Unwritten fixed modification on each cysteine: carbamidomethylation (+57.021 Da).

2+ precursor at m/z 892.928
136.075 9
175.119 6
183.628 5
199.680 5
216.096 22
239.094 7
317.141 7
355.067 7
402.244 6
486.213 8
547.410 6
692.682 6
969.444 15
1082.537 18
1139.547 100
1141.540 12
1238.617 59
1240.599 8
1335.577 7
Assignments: 1139.547 = y9, 1238.617 = y10, 216.096 = b2, 1082.537 = y8, 969.444 = y7, 317.141 = b3, 402.244 = y3, 175.119 = y1
Top candidate: TNTTEVGLEM[+31.9898]QFLNR
Confidence: 85%
Lower-ranked matches: none found
Modified residues: dioxidation on M10
Chemical formula: C74H121N21O28S
Protein match: SusC-like TonB-dependent receptor (Fjoh_0403, A5FMY7)
Observed mass: 1783.841 Da

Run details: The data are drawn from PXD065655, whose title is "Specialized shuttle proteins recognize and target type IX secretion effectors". The sample was prepared from Flavobacterium johnsoniae. Conditions of this sample: strain: CJ1827 (streptomycin-resistant derivative of ATCC 17061); material: cell lysate; medium: Casitone Yeast Extract (CYE); extract: anti-GFP co-immunoprecipitation after DSSO cross-linking. Protease: trypsin. The measurements were made on Q Exactive Plus. Peaks come from MaxQuant's processed lists, in which most multiply charged fragments are given as 1+.